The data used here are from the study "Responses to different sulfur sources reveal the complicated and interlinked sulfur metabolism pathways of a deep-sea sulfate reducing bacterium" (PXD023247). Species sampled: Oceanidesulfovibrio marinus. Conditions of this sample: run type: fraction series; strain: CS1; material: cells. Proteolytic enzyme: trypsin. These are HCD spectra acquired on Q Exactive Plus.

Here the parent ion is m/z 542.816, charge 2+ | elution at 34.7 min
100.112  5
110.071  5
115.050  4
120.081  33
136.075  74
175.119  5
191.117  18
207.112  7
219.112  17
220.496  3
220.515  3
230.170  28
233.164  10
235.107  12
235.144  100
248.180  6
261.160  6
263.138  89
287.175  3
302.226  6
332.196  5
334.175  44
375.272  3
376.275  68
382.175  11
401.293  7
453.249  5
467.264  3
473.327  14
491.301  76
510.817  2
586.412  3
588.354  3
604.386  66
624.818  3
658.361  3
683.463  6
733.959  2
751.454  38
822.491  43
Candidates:
#1 VYAFLDK[+229.1629], 98%
Calculated mass: 1083.6167 Da; Source protein: Glycine betaine ABC transporter substrate-binding protein (DQK91_03140, A0A6P1ZJF1); Measured neutral mass: 1083.617 Da
What each peak is: 376.275 y1 | 491.301 y2 | 604.386 y3 | 751.454 y4 | 822.491 y5 | 263.138 b2 | 334.175 b3 | 235.144 a2 | 191.117 int(AF-CO) | 207.112 int(YA-CO) | 219.112 int(AF) | 233.164 int(FL-CO) | 235.107 int(YA) | 261.160 int(FL) | 332.196 int(AFL) | 382.175 int(YAF) | 120.081 Imm-F | 136.075 Imm-Y | 230.170 tag ion